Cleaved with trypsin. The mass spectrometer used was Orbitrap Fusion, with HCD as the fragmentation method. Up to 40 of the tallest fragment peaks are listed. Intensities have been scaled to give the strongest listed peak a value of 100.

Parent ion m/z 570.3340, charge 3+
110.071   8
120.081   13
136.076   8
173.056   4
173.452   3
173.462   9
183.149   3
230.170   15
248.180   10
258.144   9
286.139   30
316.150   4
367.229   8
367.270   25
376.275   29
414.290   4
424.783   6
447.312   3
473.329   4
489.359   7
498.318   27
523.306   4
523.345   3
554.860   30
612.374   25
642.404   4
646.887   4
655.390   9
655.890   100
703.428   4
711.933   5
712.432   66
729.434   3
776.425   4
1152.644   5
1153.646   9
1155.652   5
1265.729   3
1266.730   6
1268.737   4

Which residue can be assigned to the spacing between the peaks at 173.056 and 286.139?
For a gap of 113.083, the match is leucine or isoleucine (L/I), with residue mass 113.084.

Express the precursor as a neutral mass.
1707.980 Da [(m/z − 1.00728) × 3].

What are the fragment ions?
m/z 376.275: y1
m/z 367.270: y2²⁺
m/z 424.783: y3²⁺
m/z 498.318: y4²⁺
m/z 554.860: y5²⁺
m/z 612.374: y6²⁺
m/z 655.890: y7²⁺
m/z 712.432: y8²⁺
m/z 173.056: b2
m/z 286.139: b3
m/z 646.887: y7-H2O²⁺
m/z 703.428: y8-H2O²⁺
m/z 258.144: a3
m/z 316.150: internal-ISD
m/z 120.081: imm(F)
m/z 230.170: cleaved tag

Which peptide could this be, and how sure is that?
DGIISDIFDK(+229.16)K(+229.16)
Assignment confidence: 0.99

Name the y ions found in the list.
y1, y2, y3, y4, y5, y6, y7 and y8.

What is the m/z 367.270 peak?
Assignment for m/z 367.270: y2²⁺, i.e. the last 2 residues (KK), charge 2+.